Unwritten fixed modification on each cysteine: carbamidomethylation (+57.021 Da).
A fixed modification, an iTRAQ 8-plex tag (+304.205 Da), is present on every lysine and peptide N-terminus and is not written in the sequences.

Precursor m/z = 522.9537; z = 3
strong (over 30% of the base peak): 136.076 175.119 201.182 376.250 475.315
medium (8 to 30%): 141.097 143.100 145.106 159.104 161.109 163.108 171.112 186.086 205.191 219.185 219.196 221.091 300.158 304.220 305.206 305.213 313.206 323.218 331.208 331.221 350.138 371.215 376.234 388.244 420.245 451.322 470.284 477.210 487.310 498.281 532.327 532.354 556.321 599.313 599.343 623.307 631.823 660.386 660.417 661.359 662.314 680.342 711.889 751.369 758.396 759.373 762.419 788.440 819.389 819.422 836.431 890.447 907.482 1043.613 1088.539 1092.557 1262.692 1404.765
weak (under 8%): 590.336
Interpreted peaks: 175.119 = y1 +R | 331.221 = y2 +R | 388.244 = y3 +G | 487.310 = y4 +V | 836.431 = y7 +GYE | 907.482 = y8 +A | 1092.557 = y10 +GQ | 376.250 = b1 +A | 475.315 = b2 +V | 532.327 = b3 +G | 660.386 = b4 +Q | 788.440 = b6 +AG | 313.206 = y2-H2O | 371.215 = y3-NH3 | 470.284 = y4-NH3 | 599.313 = y5-NH3 | 300.158 = y5-NH3 2+ | 762.419 = y6-NH3 | 819.422 = y7-NH3 | 890.447 = y8-NH3 | 186.086 = internal-GQ | 221.091 = internal-GY | 350.138 = internal-GYE | 136.076 = Imm-Y | 305.213 = intact tag
Match: AVGQAGYEVGRR (prob. 99%)
Modified residues: only the fixed ones
Formula: C60[13C]7H111N22[15N]O20
Mass error: -12.0 ppm
Matched intensity: 50%
Taxon: Arachis hypogaea
Order not shown by the fragments: Y7-E8

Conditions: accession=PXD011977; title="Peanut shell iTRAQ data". Derived from Arachis hypogaea. The sample: run type: fraction series; material: shell; extract: high-pH reversed-phase peptide fraction; itraq channels: mixed treatment conditions. For digestion, trypsin was used. These spectra were measured on TripleTOF 5600.